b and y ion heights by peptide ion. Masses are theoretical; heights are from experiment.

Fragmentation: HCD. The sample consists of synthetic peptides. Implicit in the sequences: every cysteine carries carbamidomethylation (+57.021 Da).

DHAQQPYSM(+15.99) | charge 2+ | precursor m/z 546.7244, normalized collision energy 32
166.053 / 0.580 = y1
253.085 / 1.000 = y2
290.627 / 0.050 = b5++
324.130 / 0.280 = b3
339.154 / 0.030 = b6++
416.149 / 0.070 = y3
452.189 / 0.360 = b4
513.201 / 0.290 = y4
580.247 / 0.820 = b5
677.300 / 0.060 = b6
840.363 / 0.140 = b7
927.396 / 0.030 = b8

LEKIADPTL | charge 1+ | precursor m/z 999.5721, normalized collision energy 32
233.150 / 0.070 = y2
243.134 / 0.150 = b2
330.202 / 0.340 = y3
371.229 / 0.330 = b3
445.229 / 0.090 = y4
484.313 / 0.830 = b4
516.266 / 0.020 = y5
555.350 / 0.440 = b5
629.350 / 0.040 = y6
670.377 / 1.000 = b6
757.445 / 0.130 = y7
767.430 / 0.030 = b7
868.477 / 0.080 = b8
886.488 / 0.040 = y8

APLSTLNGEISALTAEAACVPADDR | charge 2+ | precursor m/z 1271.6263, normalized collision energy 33
169.097 / 0.170 = b2
175.119 / 0.350 = y1
282.181 / 0.100 = b3
290.146 / 0.670 = y2
369.213 / 0.040 = b4
405.173 / 0.050 = y3
573.263 / 1.000 = y5
583.345 / 0.060 = b6
672.331 / 0.160 = y6
697.388 / 0.100 = b7
754.409 / 0.030 = b8
832.362 / 0.220 = y7
883.452 / 0.100 = b9
903.399 / 0.330 = y8
974.436 / 0.370 = y9
996.536 / 0.050 = b10
1103.479 / 0.220 = y10
1174.516 / 0.280 = y11
1275.563 / 0.420 = y12
1388.647 / 0.240 = y13
1459.685 / 0.180 = y14
1546.717 / 0.470 = y15
1659.801 / 0.200 = y16
1845.865 / 0.130 = y18
1959.908 / 0.140 = y19

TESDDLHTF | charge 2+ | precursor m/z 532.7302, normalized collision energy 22
166.086 / 0.040 = y1
231.098 / 0.680 = b2
267.134 / 0.030 = y2
318.130 / 0.040 = b3
404.193 / 0.040 = y3
417.685 / 0.020 = y7++
450.191 / 0.030 = b8++
482.206 / 0.020 = y8++
517.277 / 0.050 = y4
548.183 / 0.020 = b5
632.304 / 0.030 = y5
747.331 / 0.080 = y6
798.326 / 0.030 = b7
834.363 / 1.000 = y7
963.405 / 0.040 = y8

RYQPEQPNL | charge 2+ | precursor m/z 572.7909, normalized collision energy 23
132.102 / 0.010 = y1
246.145 / 0.020 = y2
320.172 / 0.010 = b2
337.666 / 0.020 = b5++
343.198 / 0.560 = y3
401.696 / 0.070 = b6++
448.230 / 0.320 = b3
450.222 / 0.020 = b7++
471.256 / 0.030 = y4
507.244 / 0.040 = b8++
674.326 / 0.120 = b5
697.352 / 0.130 = y6
802.384 / 1.000 = b6
1013.480 / 0.050 = b8

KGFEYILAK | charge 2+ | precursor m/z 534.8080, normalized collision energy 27
147.113 / 0.505 = y1
186.124 / 0.075 = b2
218.150 / 0.527 = y2
331.234 / 0.215 = y3
333.192 / 0.043 = b3
369.695 / 0.011 = b6++
426.237 / 0.022 = b7++
442.250 / 0.022 = y7++
444.318 / 0.065 = y4
462.235 / 0.065 = b4
607.381 / 0.161 = y5
625.298 / 0.097 = b5
736.424 / 0.118 = y6
738.382 / 0.312 = b6
851.466 / 0.355 = b7
883.492 / 0.204 = y7
922.503 / 0.355 = b8
940.514 / 1.000 = y8

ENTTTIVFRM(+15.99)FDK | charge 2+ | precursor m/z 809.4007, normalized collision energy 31
147.113 / 0.461 = y1
244.093 / 0.461 = b2
262.140 / 0.231 = y2
345.140 / 0.308 = b3
409.208 / 0.154 = y3
586.810 / 0.077 = y9++
637.334 / 0.231 = y10++
687.858 / 1.000 = y11++
712.345 / 0.231 = y5
744.879 / 0.308 = y12++
759.388 / 0.231 = b7
859.413 / 0.615 = y6
958.482 / 0.846 = y7
1071.566 / 0.539 = y8
1172.613 / 0.539 = y9
1273.661 / 0.308 = y10
1374.709 / 0.154 = y11
1471.689 / 0.154 = b12

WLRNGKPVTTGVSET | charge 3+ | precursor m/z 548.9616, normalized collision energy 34
120.066 / 1.000 = y1
249.108 / 0.030 = y2
300.171 / 0.060 = b2
336.140 / 0.030 = y3
378.219 / 0.050 = b6++
426.746 / 0.080 = b7++
456.272 / 0.160 = b3
476.280 / 0.070 = b8++
526.804 / 0.070 = b9++
570.315 / 0.060 = b4
577.327 / 0.050 = b10++
605.838 / 0.220 = b11++
627.336 / 0.090 = b5
655.372 / 0.120 = b12++
698.888 / 0.090 = b13++
755.431 / 0.480 = b6
763.410 / 0.060 = b14++
951.552 / 0.090 = b8
1052.600 / 0.040 = b9
1210.669 / 0.020 = b11